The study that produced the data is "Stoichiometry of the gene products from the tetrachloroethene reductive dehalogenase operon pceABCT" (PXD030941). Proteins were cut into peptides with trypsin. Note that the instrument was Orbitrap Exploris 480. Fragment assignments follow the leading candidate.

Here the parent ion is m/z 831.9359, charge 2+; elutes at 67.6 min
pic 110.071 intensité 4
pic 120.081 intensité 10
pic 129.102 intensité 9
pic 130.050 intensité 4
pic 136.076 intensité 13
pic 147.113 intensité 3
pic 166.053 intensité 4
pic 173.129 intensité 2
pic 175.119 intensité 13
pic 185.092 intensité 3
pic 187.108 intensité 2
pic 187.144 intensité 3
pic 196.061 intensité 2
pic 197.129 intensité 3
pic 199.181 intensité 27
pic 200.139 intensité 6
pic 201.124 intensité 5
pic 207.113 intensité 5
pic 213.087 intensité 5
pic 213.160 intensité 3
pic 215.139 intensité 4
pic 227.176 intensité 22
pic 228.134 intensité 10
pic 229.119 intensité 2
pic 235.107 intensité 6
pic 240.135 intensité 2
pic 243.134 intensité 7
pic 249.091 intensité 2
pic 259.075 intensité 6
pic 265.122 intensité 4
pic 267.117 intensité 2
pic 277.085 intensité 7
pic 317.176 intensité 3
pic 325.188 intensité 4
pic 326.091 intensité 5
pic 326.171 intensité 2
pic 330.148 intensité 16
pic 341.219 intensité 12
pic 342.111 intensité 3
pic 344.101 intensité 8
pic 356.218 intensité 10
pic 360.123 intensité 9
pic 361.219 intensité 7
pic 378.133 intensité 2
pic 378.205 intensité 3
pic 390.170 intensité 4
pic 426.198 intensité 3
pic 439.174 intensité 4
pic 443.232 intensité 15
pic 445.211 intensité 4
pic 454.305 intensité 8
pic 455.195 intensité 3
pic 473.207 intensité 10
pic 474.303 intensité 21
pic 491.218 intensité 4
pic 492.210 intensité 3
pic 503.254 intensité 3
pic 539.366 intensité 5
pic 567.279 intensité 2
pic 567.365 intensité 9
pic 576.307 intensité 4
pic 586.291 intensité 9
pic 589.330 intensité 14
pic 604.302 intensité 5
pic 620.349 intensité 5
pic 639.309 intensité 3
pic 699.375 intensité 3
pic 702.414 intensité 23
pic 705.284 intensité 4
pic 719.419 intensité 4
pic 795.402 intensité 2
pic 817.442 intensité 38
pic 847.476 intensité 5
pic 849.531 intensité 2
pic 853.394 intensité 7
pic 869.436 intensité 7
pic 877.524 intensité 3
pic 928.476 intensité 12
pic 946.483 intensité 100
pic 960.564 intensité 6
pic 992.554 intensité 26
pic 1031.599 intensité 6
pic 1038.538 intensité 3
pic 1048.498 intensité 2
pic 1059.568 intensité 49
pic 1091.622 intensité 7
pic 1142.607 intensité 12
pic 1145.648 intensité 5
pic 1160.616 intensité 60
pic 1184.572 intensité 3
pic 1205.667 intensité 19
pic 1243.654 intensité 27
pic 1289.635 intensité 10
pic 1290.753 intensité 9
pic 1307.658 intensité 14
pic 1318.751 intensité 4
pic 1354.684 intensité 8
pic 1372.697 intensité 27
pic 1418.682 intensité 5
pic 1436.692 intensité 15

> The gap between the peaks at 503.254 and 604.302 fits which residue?
Measured gap 101.048 versus residue mass 101.048: a match to threonine (T).

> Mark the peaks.
173.13 -> internal-LS-28, 175.12 -> y1, 187.11 -> internal-SV, 187.14 -> internal-TI-28, 197.13 -> internal-TI-18, 199.18 -> a2, 201.12 -> internal-LS, 215.14 -> internal-TI, 227.18 -> b2, 229.12 -> internal-DL, 243.13 -> internal-LE, 249.09 -> internal-M[Oxidation]T, 259.08 -> internal-EM[Oxidation]-18, 277.09 -> internal-EM[Oxidation], 356.22 -> b3, 360.12 -> internal-EM[Oxidation]T-18, 361.22 -> y3, 378.13 -> internal-EM[Oxidation]T, 390.17 -> internal-LEM[Oxidation], 474.30 -> y4, 491.22 -> internal-LEM[Oxidation]T, 503.25 -> b4, 576.31 -> a5, 586.29 -> b5-18, 589.33 -> y5, 604.30 -> b5, 699.38 -> b6-18, 702.41 -> y6, 817.44 -> y7, 928.48 -> y8-18, 946.48 -> y8, 1059.57 -> y9, 1142.61 -> y10-18, 1160.62 -> y10, 1243.65 -> y11-64, 1289.64 -> y11-18, 1307.66 -> y11, 1372.70 -> y12-64, 1418.68 -> y12-18, 1436.69 -> y12

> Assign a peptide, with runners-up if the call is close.
#1 ILEM[Oxidation]TIEDLDLSVR (0.99)

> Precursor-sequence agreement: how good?
With a calculated m/z of 831.9346, the error comes to +1.6 ppm.